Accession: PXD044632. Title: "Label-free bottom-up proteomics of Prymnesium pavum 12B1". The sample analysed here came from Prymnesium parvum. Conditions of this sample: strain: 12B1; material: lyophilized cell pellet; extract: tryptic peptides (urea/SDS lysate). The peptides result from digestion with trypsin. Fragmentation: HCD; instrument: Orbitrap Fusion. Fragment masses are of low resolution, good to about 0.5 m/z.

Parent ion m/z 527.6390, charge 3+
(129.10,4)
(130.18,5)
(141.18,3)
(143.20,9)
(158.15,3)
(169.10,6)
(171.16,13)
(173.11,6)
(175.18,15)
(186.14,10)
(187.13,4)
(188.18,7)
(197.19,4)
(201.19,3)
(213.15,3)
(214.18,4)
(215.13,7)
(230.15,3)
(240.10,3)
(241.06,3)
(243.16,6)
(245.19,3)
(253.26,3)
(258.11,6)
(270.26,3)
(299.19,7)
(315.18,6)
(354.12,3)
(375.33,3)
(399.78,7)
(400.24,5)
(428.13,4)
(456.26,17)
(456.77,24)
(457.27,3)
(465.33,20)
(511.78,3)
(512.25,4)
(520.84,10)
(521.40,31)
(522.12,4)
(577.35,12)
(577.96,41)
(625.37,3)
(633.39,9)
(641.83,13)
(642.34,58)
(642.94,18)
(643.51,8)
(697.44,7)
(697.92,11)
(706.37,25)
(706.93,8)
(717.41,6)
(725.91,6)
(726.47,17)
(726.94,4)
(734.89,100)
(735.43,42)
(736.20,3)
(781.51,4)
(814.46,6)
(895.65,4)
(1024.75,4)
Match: LGQEIEIRPGIISR
Estimated probability: 0.99
Mass error: -6.0 ppm
Backbone bonds with an ion: 10 of 13
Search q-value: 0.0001
Precursor neutral mass: 1579.895 Da
Order not fixed by the main ion series: P9-I11, I12-S13
Explained peaks: 143.20 (a2) | 158.15 (y1-NH3) | 171.16 (b2) | 175.18 (y1) | 299.19 (b3) | 375.33 (y3) | 399.78 (y7(2+)) | 428.13 (b4) | 456.77 (y8(2+)) | 520.84 (y9(2+)) | 577.35 (y10(2+)) | 625.37 (y6-NH3) | 641.83 (y11(2+)) | 642.34 (y6) | 706.37 (y12(2+)) | 734.89 (y13(2+))